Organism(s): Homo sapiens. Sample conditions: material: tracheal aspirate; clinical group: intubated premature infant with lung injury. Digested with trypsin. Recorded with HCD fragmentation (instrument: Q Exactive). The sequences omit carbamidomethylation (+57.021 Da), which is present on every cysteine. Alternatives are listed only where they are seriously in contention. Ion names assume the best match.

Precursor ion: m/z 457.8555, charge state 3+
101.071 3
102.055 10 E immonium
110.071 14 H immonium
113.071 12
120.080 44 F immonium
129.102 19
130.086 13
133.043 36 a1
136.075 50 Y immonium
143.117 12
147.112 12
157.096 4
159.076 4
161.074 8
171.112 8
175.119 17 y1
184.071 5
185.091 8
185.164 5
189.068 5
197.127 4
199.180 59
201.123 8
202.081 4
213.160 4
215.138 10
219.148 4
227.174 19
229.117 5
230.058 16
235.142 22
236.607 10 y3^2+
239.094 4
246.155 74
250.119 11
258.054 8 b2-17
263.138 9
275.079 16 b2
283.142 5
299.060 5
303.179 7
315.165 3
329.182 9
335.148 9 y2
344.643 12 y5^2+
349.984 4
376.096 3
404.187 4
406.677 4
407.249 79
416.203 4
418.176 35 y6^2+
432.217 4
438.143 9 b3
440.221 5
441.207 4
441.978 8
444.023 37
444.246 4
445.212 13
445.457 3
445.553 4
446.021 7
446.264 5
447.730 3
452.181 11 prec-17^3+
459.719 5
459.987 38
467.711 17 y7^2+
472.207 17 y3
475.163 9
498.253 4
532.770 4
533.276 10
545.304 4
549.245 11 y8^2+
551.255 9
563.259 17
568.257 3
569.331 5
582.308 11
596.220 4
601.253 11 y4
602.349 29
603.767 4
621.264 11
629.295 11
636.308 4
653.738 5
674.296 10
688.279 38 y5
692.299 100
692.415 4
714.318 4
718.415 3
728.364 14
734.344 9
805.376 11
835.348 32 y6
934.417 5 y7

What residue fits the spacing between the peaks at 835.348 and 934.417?
The separation is 99.069, consistent with valine (V) at residue mass 99.068.

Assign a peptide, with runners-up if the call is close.
CNYVFSEHCR
Confidence in the match: 99%